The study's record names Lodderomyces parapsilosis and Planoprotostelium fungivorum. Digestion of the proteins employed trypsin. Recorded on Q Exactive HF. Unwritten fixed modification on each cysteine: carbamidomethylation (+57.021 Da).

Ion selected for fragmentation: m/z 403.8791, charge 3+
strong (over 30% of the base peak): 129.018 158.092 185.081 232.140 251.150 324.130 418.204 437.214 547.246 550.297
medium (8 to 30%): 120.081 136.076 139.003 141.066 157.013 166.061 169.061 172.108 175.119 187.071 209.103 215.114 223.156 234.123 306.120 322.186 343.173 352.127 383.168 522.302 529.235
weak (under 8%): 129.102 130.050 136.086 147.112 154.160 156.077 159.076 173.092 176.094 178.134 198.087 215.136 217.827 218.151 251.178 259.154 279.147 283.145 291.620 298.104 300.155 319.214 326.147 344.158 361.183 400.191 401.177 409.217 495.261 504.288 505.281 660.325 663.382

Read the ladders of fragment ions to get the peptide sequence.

Precursor neutral mass is 1208.615 Da (m/z 403.8791, charge state 3+).

The y-ion series, read from the C-terminus, with a start of 19.018 (water plus a proton):
y1 175.119: +156.101 = R
y2 232.140: +57.021 = G
y3 361.183: +129.043 = E
y4 418.204: +57.021 = G
y5 547.246: +129.042 = E
y6 660.325: +113.079 = L/I
Taking the last y ion from MH+ leaves 549.30 = a gap of unknown composition

b series, reading in from the N-terminus, initial value a proton (1.007):
b2 251.150: +250.143 = a gap, perhaps H + L/I
b3 322.186: +71.036 = A
b4 437.214: +115.028 = D
b5 550.297: +113.083 = L/I
b6 663.382: +113.085 = L/I

These singly charged ions give only part of the sequence: {250.143}ADLLEGEGR. L stands for leucine or isoleucine, which have the same mass.

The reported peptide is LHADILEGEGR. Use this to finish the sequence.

250.143 Da is LH, whose residues add up to 250.143.
The peptide's calculated mass is 1208.615 Da.

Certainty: almost certain, 99%
Fragment assignments:
437.214  b4
418.204  y4
251.150  b2
232.140  y2
547.246  y5
550.297  b5
324.130  int. HAD
158.092  y1-NH3
175.119  y1
529.235  y5-H2O
322.186  b3
522.302  a5
215.114  y2-NH3
187.071  int. AD
223.156  a2
343.173  y3-H2O
209.103  int. HA
159.076  int. AD-CO
361.183  y3
409.217  a4
401.177  y4-NH3
400.191  y4-H2O
663.382  b6
300.155  int. ADI
660.325  y6
344.158  y3-NH3